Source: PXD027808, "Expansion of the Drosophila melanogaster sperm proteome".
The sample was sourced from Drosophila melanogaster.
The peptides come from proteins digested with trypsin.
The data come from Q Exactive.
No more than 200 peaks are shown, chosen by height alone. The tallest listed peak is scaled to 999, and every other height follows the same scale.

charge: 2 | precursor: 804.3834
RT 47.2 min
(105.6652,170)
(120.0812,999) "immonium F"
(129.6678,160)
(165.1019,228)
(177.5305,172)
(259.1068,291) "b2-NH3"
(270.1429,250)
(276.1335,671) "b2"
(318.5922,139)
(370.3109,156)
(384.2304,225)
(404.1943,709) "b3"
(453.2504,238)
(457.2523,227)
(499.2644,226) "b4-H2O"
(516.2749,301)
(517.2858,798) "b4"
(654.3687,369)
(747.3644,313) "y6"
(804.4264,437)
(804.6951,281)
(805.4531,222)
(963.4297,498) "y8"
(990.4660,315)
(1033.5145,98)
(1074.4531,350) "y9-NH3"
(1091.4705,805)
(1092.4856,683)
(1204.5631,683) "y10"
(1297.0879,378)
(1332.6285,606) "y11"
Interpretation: FQQIQTDSNEEIR (prob. 90%)
PTMs: none | Elemental formula: C67H106N20O26 | Calculated monoisotopic mass: 1606.7587 Da | Explained intensity: 51% | Bonds covered: 5 of 12 | From protein: RING-type E3 ubiquitin transferase (Kpc1, Q9VFC4) | Precursor neutral mass: 1606.752 Da